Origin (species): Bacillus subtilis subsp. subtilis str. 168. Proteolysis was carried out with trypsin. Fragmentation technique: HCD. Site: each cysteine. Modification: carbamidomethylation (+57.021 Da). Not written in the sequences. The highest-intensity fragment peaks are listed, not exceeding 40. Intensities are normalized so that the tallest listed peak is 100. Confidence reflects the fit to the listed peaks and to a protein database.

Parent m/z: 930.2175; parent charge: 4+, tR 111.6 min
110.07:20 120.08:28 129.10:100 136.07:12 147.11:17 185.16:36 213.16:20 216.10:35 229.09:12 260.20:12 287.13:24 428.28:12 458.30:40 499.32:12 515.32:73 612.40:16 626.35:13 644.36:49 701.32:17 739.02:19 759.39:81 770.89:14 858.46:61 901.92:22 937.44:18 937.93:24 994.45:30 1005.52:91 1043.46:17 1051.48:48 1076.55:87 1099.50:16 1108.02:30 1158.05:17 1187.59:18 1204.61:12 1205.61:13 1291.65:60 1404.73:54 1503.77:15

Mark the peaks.
147.11: y1 +K, 260.20: y2 +L, 458.30: y4 +PT, 515.32: y5 +G, 644.36: y6 +E, 759.39: y7 +D, 858.46: y8 +V, 1005.52: y9 +F, 1076.55: y10 +A, 1204.61: y11 +Q, 1291.65: y12 +S, 1404.73: y13 +I, 213.16: b2 +VL, 428.28: b4 +KS, 499.32: b5 +A, 612.40: b6 +I, 770.89: b14²⁺, 901.92: b16²⁺ +M[Oxidation]D, 937.44: b17²⁺ +A, 994.45: b18²⁺ +N, 1051.48: b19²⁺ +N, 701.32: b19³⁺, 1108.02: b20²⁺ +L, 739.02: b20³⁺, 129.10: y1-H2O, 626.35: y6-H2O, 1187.59: y11-NH3, 1099.50: b20-NH3²⁺, 185.16: a2, 216.10: int. SQ, 229.09: int. NN, 287.13: int. SQA, 110.07: imm H, 120.08: imm F, 136.07: imm Y, 1205.61: y11 M+1

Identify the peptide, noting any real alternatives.
VLKSAIANAEHNYEM[Oxidation]DANNLVISQAFVDEGPTLK (confident, 99%)

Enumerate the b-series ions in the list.
b2, b4, b5, b6, b14, b16, b17, b18, b19 and b20.

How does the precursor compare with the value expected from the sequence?
theoretical_mz=930.2162; error=+1.4 ppm.

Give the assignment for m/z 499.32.
Identity of m/z 499.32: b5 - the first 5 residues (VLKSA), charge 1+.